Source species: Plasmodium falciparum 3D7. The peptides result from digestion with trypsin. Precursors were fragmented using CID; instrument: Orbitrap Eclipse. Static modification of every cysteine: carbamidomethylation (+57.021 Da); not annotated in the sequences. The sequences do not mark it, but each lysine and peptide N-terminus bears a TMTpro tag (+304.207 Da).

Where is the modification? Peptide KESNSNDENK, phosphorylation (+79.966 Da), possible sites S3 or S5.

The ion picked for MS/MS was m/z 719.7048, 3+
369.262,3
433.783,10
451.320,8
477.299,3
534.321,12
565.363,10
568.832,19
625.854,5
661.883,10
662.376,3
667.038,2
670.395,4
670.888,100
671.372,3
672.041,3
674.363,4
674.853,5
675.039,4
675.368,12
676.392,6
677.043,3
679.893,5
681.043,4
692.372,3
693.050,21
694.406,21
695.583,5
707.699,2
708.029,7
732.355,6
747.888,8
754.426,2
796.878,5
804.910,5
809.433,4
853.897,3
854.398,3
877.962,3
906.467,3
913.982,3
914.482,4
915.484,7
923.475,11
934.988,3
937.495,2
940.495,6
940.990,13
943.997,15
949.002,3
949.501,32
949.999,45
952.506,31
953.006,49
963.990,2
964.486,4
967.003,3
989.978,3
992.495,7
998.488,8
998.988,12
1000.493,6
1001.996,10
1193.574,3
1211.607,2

Result: site S5, KESNS[Phospho]NDENK. Take b3++ at 477.299 and b4++ at 534.321: this evidence fits S5 and not S3.

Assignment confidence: 99%
Marked peaks:
b1++: 369.262
b2++: 433.783
y1: 451.320
b3++: 477.299
b4++: 534.321
y2: 565.363
b5-H3PO4++: 568.832
b6-H3PO4++: 625.854
y3-H2O: 676.392
y3: 694.406
b7++: 732.355
b8-H3PO4++: 747.888
b8++: 796.878
b9-H3PO4++: 804.910
y4: 809.433
b9++: 853.897
b9++ isotope: 854.398
y5: 923.475
y6-H3PO4: 992.495
y8-H3PO4: 1193.574